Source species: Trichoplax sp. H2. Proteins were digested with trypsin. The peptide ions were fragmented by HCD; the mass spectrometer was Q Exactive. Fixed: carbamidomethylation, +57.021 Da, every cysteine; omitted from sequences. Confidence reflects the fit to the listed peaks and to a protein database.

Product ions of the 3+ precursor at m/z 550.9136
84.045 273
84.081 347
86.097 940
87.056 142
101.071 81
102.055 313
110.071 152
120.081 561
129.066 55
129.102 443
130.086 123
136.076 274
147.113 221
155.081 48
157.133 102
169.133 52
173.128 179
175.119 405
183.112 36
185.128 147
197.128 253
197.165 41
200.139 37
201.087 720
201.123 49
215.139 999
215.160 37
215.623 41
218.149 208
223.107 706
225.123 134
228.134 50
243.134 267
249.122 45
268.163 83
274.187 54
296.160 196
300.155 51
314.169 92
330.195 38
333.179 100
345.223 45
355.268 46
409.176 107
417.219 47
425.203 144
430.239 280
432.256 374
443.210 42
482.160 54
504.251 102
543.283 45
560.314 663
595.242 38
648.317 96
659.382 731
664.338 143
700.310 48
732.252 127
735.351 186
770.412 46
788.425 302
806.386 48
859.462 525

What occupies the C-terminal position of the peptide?
Lysine [K].

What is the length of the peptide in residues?
15 residues long.

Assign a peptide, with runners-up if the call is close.
SYDDHNIASSVEDAK - 99%

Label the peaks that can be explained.
84.045 (Imm-E-18); 84.081 (Imm-K-17); 86.097 (Imm-L/I); 87.056 (Imm-N); 102.055 (Imm-E); 110.071 (Imm-H); 129.102 (y1-18); 130.086 (y1-17); 136.076 (Imm-Y); 147.113 (y1); 200.139 (y2-18); 201.123 (y2-17); 218.149 (y2); 223.107 (a2); 333.179 (y3); 482.160 (internal DDHN); 543.283 (y5-18); 648.317 (y6); 732.252 (b6); 735.351 (y7); 806.386 (y8)
Likely interfering peptide: ELAEVQSAVR (2+), giving 175.119 (y1); 243.134 (b2); 274.187 (y2); 314.169 (b3); 345.223 (y3); 432.256 (y4); 443.210 (b4); 560.314 (y5); 659.382 (y6); 788.425 (y7); 859.462 (y8)